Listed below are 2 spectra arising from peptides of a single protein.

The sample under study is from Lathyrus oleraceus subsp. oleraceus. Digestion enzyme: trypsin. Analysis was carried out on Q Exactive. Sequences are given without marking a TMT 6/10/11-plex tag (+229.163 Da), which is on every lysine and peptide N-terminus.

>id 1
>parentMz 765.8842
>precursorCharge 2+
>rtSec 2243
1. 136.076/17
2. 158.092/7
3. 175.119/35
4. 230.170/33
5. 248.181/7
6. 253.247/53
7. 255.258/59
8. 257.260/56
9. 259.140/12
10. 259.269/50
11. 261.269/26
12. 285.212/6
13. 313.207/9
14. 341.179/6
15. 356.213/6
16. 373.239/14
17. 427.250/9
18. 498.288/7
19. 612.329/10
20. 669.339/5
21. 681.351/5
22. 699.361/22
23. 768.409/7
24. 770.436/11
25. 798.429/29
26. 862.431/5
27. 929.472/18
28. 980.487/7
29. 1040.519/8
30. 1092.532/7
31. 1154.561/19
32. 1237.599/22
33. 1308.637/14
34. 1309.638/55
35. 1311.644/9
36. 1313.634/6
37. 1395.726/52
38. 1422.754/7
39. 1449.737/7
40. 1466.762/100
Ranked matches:
1) M(ox)NANSVMYVTR - 99%
Assigned peaks:
175.12  y1
230.17  cleaved tag
798.43  b6-CH4SO
1237.60  b9-H2O
699.36  b5-CH4SO
1154.56  y10
929.47  b7-CH4SO
136.08  immonium Y
259.14  y2-NH3
612.33  b4-CH4SO
427.25  b2-CH4SO
1040.52  y9
498.29  b3-CH4SO
768.41  y6
1092.53  b8-CH4SO
158.09  y1-NH3
669.34  y5
862.43  b6

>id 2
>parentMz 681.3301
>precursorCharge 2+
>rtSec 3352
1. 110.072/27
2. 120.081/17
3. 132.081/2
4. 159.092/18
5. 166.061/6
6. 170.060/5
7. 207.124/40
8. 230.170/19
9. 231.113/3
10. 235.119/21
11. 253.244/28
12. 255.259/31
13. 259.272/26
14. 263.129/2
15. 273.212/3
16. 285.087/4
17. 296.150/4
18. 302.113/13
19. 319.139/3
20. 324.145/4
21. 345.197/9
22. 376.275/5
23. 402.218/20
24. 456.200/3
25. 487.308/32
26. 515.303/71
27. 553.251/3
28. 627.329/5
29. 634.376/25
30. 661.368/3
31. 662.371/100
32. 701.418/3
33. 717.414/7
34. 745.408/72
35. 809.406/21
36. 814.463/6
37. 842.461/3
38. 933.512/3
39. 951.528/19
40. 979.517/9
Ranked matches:
1) DGIFM(ox)PHWN - 99%
Assigned peaks:
662.37  b4
745.41  b5-CH4SO
515.30  b3
207.12  PH-CO internal
487.31  a3
110.07  immonium H
634.38  a4
235.12  PH internal
809.41  b5
402.22  b2
230.17  cleaved tag
159.09  immonium W
120.08  immonium F
302.11  y2-NH3
979.52  b7-CH4SO
345.20  b1
296.15  HW-CO internal
324.15  HW internal
842.46  b6-CH4SO
319.14  y2
456.20  y3
553.25  y4

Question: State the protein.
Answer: Cupin type-1 domain-containing protein (KIW84_032049, A0A9D4XTC5, Pisum sativum).

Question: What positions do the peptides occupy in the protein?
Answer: DGIFMPHWN (435-443), MNANSVMYVTR (444-454).

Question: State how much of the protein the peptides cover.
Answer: 20 of 566 residues, which is 4%.